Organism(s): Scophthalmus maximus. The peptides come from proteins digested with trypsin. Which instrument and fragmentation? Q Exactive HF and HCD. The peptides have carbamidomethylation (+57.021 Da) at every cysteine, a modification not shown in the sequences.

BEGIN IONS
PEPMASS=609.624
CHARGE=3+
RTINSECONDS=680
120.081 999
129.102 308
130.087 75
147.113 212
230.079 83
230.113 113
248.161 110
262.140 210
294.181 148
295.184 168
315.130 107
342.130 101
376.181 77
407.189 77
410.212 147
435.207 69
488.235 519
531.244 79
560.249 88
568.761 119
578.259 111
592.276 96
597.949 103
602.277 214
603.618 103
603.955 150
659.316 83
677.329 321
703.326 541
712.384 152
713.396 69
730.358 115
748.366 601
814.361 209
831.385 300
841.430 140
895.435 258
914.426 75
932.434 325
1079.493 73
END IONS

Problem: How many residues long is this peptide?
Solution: 16 amino acid residues.

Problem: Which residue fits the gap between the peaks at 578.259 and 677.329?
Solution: A gap of 99.070 fits valine (V), residue mass 99.068.

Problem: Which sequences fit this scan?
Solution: KTCTSVAFTQTNPEDK
Reliability: confident, 99%

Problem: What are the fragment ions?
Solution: 147.113 y1, 262.140 y2, 488.235 y4, 602.277 y5, 703.326 y6, 831.385 y7, 932.434 y8, 1079.493 y9, 578.259 b5, 677.329 b6, 748.366 b7, 895.435 b8, 129.102 y1-H2O, 130.087 y1-NH3, 814.361 y7-NH3, 407.189 y7-H2O²⁺, 914.426 y8-H2O, 531.244 y9-H2O²⁺, 560.249 b5-H2O, 659.316 b6-H2O, 730.358 b7-H2O, 603.618 p-H2O³⁺, 603.955 p-NH3³⁺, 230.113 TQ internal, 342.130 PED internal, 120.081 imm(F)